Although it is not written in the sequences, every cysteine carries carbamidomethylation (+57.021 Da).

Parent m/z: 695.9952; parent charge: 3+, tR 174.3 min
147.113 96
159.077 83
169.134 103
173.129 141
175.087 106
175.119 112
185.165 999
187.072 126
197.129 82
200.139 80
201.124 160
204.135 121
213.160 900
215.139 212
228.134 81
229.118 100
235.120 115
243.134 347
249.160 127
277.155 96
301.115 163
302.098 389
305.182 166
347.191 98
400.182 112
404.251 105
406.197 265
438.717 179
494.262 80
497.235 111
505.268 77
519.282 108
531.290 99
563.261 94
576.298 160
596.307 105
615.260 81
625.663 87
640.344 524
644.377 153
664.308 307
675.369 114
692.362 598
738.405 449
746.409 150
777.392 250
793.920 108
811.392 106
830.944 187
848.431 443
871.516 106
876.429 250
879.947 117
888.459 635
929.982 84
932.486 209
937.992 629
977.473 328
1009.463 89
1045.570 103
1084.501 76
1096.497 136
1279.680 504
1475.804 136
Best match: IEYIVEDGASDW[Oxidation]PTFAEK
Confidence: fair
Neutral mass: 2084.964 Da
Marked peaks:
| m/z | ion |
|---|---|
| 147.113 | y1+ |
| 347.191 | y3+ |
| 494.262 | y4+ |
| 692.362 | y6+ |
| 1009.463 | y8+ |
| 1096.497 | y9+ |
| 243.134 | b2+ |
| 406.197 | b3+ |
| 519.282 | b4+ |
| 876.429 | y7-H2O+ |
| 438.717 | y7-H2O++ |
| 215.139 | a2+ |

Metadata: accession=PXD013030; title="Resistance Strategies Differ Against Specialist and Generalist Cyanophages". Conditions of this sample: organism: Synechococcus; treatment: cyanophage infection. Digestion: trypsin. The peptide ions were fragmented by HCD; the mass spectrometer was Q Exactive.